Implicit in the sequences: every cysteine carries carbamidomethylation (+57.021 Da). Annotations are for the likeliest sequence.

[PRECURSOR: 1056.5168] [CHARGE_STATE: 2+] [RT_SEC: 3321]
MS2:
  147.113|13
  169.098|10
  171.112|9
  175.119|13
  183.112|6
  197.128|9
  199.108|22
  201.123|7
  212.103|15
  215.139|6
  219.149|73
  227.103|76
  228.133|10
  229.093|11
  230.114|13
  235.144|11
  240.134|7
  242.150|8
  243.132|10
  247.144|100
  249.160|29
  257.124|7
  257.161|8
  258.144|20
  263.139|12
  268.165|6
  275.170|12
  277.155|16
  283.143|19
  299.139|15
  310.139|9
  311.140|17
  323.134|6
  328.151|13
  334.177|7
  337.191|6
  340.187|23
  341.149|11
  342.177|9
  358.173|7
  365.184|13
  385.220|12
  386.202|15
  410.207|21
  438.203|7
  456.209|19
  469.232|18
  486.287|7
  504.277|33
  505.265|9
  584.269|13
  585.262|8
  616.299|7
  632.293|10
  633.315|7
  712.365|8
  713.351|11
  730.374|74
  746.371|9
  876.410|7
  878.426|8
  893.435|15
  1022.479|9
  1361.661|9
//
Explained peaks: no ion series assigned
Leading candidate: not identified

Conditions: The digest was prepared with trypsin. Fragmentation was carried out by HCD.